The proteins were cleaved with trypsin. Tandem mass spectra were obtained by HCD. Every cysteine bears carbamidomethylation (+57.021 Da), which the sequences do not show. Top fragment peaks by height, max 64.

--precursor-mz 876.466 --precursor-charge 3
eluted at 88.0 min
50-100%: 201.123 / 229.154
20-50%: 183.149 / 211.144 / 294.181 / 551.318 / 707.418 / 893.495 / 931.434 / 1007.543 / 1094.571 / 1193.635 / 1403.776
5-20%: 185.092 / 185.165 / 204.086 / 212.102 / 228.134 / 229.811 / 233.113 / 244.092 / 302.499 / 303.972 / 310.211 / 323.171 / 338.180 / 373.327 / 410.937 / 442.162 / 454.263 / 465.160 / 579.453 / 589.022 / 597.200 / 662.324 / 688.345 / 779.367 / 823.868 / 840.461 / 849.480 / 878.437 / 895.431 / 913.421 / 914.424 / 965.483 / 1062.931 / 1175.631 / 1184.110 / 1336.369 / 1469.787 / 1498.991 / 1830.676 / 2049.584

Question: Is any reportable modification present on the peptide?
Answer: No.

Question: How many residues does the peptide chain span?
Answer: 24 residues long.

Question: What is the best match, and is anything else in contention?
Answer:
- SLLSSAENEPPVPLVSNWRPPQPI (almost certain, 99%)

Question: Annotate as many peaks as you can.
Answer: b2 = 201.123 | y2-H2O = 211.144 | y2 = 229.154 | internal EN = 244.092 | internal PPV = 294.181 | internal VPL = 310.211 | internal PPQ = 323.171 | y4 = 454.263 | y5 = 551.318 | b7 = 688.345 | y6 = 707.418 | y15-NH3++ = 840.461 | y7 = 893.495 | b9-H2O = 913.421 | b9-H2O isotope = 914.424 | b9 = 931.434 | y8 = 1007.543 | y9 = 1094.571 | y10-H2O = 1175.631 | y10 = 1193.635 | y12 = 1403.776

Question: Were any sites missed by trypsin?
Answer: No missed sites.

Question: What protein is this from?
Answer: Carbonic anhydrase 3 (CA3, P07451), residues 227 to 250.